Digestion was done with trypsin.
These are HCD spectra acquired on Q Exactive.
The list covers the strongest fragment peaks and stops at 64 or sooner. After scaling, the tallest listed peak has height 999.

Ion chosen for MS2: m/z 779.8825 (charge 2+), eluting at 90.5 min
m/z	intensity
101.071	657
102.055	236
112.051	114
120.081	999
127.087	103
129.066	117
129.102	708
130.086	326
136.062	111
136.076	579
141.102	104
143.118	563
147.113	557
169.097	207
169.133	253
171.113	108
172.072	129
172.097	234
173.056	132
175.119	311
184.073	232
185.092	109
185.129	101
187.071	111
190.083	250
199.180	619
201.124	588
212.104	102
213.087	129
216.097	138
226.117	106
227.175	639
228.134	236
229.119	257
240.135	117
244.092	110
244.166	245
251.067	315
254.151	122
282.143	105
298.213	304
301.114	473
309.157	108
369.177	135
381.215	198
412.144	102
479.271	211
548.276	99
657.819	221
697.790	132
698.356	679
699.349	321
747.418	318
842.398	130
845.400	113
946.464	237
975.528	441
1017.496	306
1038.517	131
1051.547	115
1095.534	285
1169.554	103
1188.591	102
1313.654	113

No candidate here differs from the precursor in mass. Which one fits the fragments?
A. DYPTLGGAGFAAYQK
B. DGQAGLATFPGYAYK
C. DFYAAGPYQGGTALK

DGQAGLATFPGYAYK (B). The counts of b and y ions that match are 1 for A, 7 for B and 1 for C.

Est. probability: 99%
Peak annotations:
imm F 120.08
y1-H2O 129.10
y6 698.36
imm Q 101.07
imm Y 136.08
y1 147.11
b3 301.11
y1-NH3 130.09
y9 1017.50
y8 946.46
y3 381.22
b2 173.06
b5-NH3 412.14